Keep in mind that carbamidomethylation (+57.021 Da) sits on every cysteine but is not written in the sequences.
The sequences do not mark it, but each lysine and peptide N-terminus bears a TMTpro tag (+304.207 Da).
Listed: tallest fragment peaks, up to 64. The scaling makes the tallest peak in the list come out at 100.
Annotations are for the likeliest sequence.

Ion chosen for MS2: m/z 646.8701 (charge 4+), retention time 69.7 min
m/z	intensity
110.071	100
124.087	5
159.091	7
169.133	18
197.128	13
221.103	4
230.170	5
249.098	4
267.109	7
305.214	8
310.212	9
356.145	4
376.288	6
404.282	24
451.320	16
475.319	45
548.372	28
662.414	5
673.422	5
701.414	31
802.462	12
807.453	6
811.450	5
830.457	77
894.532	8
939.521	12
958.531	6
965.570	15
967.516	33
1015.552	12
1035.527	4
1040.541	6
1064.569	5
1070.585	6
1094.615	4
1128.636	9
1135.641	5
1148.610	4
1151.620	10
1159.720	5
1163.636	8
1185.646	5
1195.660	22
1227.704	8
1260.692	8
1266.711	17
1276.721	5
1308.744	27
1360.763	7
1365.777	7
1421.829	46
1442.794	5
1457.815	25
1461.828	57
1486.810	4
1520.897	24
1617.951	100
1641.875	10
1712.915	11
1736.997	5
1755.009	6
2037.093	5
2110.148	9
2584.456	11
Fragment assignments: {"451.320": "y1", "548.372": "y2", "662.414": "y3", "1094.615": "y7", "1195.660": "y8", "1308.744": "y9", "1421.829": "y10", "1520.897": "y11", "1617.951": "y12", "1755.009": "y13", "2110.148": "y16", "404.282": "b1", "475.319": "b2", "701.414": "b4", "830.457": "b5", "967.516": "b6", "1064.569": "b7", "1163.636": "b8", "1276.721": "b9", "1641.875": "b12", "1712.915": "b13", "2037.093": "b16", "1736.997": "y13-H2O", "376.288": "a1", "673.422": "a4", "802.462": "a5", "939.521": "a6", "1135.641": "a8", "2584.456": "p", "169.133": "int. PV-CO", "197.128": "int. PV", "249.098": "int. EH-H2O", "267.109": "int. EH", "310.212": "int. PVL", "356.145": "int. PEE", "110.071": "immonium H", "305.214": "tag ion"}
Top candidate: VAPEEHPVLLTEAPLNPK with a sodium ion in place of a proton (+21.982 Da); the site is not settled
Confidence: fairly confident
Precursor neutral mass: 2583.451 Da

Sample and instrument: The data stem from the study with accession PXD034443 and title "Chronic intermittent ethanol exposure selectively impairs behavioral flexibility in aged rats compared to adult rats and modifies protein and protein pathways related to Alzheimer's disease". The biological material was derived from Rattus norvegicus. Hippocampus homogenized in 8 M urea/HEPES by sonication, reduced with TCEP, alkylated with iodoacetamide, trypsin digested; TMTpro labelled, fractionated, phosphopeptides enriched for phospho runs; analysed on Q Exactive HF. Sample details: material: hippocampus; time: young adult (8 weeks old at start); tmt mix: ethanol gavage and water gavage rats; fraction: 24. The proteins underwent trypsin digestion. Instrument of acquisition: Q Exactive HF.